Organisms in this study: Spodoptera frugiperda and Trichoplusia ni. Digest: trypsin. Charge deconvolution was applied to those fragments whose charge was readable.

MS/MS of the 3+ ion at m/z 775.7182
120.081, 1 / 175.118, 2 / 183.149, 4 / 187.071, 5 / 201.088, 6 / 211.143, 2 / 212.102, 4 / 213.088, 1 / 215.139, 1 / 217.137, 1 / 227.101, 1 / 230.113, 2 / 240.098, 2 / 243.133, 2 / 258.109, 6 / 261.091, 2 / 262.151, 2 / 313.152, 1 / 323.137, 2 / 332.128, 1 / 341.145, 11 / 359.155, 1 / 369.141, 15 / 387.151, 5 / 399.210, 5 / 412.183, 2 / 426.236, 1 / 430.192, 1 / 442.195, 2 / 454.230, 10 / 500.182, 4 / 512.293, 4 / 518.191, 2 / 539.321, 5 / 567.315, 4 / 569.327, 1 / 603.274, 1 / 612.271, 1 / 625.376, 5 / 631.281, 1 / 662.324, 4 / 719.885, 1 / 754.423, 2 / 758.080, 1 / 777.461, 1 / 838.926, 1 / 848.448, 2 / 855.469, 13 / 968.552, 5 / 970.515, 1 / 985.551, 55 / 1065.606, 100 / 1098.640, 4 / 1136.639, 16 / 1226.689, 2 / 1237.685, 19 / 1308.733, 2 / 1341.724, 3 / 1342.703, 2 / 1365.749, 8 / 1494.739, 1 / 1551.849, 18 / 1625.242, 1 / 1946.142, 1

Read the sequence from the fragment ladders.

Taking the precursor at m/z 775.7182 with its charge of 3+, we get a neutral mass of 2324.133 Da.

The y series is read from the C-terminus and starts from water plus a proton (19.018):
y1 175.118: +156.100 = R
y2 262.151: +87.033 = S
y3 399.210: +137.059 = H
y4 512.293: +113.083 = L/I
y5 625.376: +113.083 = L/I
y6 754.423: +129.047 = E
y7 855.469: +101.046 = T
y8 968.552: +113.083 = L/I
y9 1065.606: +97.054 = P
y10 1136.639: +71.033 = A
y11 1237.685: +101.046 = T
y12 1308.733: +71.048 = A
y13 1365.749: +57.016 = G
Gap from the last y ion to MH+: 959.39 = residues left unassigned

From a start of one proton (1.007), the b ions read from the N-terminal end:
b 187.071: +186.064 = a gap that may be W, or A + D, or E + G (this step gives no order)
b 258.109: +71.038 = A
b 387.151: +129.042 = E
b 518.191: +131.040 = M
b 631.281: +113.090 = L/I

Across the two ladders, b 631.281 to the complement of y 1365.749: 329.12 = residues left unassigned

Combined: [186.064 Da]AEML[329.12 Da]GATAPLTELLHSR. These steps give only the mass of each gap. Any L could be I.

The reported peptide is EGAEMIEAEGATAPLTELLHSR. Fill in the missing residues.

186.064: EG, 186.064 by calculation
329.12: EAE, 329.122 by calculation
Peptide mass: 2324.132 Da (calculated).

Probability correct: 0.99
Fragment assignments: 175.118 (y1+); 183.149 (int PL-CO); 187.071 (b2+); 201.088 (int AE); 211.143 (int PL); 215.139 (int LT); 230.113 (a3+); 240.098 (b3-H2O+); 243.133 (int IE); 258.109 (b3+); 261.091 (int EM); 262.151 (y2+); 332.128 (int AEM); 359.155 (a4+); 369.141 (b4-H2O+); 387.151 (b4+); 399.210 (y3+); 500.182 (b5-H2O+); 512.293 (y4+); 518.191 (b5+); 625.376 (y5+); 631.281 (b6+); 754.423 (y6+); 838.926 (y16-H2O++); 855.469 (y7+); 968.552 (y8+); 1065.606 (y9+); 1136.639 (y10+); 1237.685 (y11+); 1308.733 (y12+); 1365.749 (y13+)